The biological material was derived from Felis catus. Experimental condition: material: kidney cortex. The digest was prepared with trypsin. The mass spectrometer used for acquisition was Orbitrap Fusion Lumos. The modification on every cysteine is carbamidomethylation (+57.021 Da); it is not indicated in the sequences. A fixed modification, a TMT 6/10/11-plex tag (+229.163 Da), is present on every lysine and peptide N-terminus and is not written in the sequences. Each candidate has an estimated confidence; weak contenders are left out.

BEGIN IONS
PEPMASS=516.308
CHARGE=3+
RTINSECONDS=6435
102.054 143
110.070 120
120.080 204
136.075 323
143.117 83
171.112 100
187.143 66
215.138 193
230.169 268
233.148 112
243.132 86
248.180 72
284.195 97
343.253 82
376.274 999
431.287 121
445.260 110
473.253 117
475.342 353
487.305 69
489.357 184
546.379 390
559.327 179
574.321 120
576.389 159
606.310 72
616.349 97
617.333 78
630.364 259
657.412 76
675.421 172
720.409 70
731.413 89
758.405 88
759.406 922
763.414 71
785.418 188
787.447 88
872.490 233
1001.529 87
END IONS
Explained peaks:
mz,ion
102.054,E immonium
143.117,internal AV-CO
171.112,internal AV
215.138,internal EL-CO
230.169,cleaved tag
243.132,internal EL
343.253,b1
376.274,y1
475.342,y2
546.379,y3
559.327,b3
630.364,b4
657.412,y4-H2O
675.421,y4
731.413,a5
759.406,b5
872.490,b6
1001.529,b7
Matches: {"ITDAELEAVK": 0.99}
Mods: only the fixed ones
Elemental formula: C63[13C]8H121N13[15N]2O22
Monoisotopic mass: 1545.9020 Da
From protein: Solute carrier family 12 member 1 (SLC12A1, A0ABI7XXG8)
Position in protein: 1054-1063
Organism: Felis catus
Observed mass: 1545.902 Da
Order taken from the database: T2-D3